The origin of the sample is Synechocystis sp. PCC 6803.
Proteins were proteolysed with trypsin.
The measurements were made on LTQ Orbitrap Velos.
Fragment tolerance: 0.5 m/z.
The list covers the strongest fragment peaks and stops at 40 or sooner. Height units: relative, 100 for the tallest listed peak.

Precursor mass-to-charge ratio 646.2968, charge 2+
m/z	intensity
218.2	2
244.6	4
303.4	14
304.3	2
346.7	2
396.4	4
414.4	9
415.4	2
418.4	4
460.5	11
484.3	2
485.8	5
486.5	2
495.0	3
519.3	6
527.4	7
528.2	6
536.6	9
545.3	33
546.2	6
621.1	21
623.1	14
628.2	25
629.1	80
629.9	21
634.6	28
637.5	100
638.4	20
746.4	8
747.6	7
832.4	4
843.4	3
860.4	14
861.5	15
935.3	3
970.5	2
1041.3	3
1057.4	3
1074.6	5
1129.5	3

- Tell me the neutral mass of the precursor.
  The expression (m/z − 1.00728) × 2 evaluates to 1290.579 Da.

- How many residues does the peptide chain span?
  Residue count: 12.

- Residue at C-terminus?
  Lysine, symbol K.

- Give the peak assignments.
  218.2 = y2+, 414.4 = b4-H2O+, 415.4 = b4-H2O+ iso1, 460.5 = y4+, 495.0 = y9++, 545.3 = y10++, 637.5 = precursor-H2O++, 746.4 = y7+, 832.4 = b8+, 843.4 = y8-NH3+, 860.4 = y8+, 970.5 = y9-H2O+, 1057.4 = b10-NH3+, 1074.6 = b10+

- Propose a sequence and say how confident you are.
  SDTQNTGQNQAK (99%)

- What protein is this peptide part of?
  Chlorophyll a synthase (chlG, Q55145), residues 2 to 13.